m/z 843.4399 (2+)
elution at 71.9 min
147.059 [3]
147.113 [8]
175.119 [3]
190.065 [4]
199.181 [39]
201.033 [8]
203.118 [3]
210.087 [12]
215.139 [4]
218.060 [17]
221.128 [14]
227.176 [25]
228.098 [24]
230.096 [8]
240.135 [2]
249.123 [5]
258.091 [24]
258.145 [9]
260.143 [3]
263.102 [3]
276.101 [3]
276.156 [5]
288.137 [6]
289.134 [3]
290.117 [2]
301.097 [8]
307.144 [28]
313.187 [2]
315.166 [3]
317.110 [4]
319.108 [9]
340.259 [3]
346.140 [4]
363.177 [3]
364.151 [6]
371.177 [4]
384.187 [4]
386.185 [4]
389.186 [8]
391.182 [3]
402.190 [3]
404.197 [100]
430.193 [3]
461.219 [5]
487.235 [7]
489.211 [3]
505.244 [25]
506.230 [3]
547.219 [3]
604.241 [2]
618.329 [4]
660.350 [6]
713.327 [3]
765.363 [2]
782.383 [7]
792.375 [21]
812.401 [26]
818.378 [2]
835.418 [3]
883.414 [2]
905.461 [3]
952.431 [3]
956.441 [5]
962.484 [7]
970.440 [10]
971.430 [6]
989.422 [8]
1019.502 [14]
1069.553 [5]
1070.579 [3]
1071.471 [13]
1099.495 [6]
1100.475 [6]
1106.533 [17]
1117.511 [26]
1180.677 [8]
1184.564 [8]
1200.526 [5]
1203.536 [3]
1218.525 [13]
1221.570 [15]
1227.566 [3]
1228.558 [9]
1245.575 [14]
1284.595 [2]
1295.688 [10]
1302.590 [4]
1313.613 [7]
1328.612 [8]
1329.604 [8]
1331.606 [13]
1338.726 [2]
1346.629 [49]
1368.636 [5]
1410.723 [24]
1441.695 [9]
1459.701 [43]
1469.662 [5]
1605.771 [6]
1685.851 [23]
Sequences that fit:
1. LIITQFSLNKDDEK, carrying a sodium ion in place of a proton (+21.982 Da) at an undetermined site [90%]
From protein: Uncharacterized protein (g.18179, A0A1B6FYU9); Residues: 186-199; Observed mass: 1684.865 Da
Ion assignments:
ion	m/z
y(11)	1346.629
y(12)	1459.701
a(2)	199.181
y(9)	1117.511
b(2)	227.176
b(12)	1410.723
y(10)	1245.575
b(11)	1295.688
y(8)	970.440
y(12)-H2O	1441.695
y(2)-H2O	258.145
y(11)-NH3	1329.604
y(11)-H2O	1328.612
y(1)	147.113
y(9)-H2O	1099.495
y(2)	276.156
y(3)	391.182
y(10)-H2O	1227.566
y(8)-H2O	952.431
b(3)	340.259
SLN internal	315.166
y(7)	883.414

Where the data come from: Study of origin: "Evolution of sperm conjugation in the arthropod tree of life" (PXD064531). The protease here was trypsin. The experiment used Orbitrap Fusion Lumos as its mass spectrometer.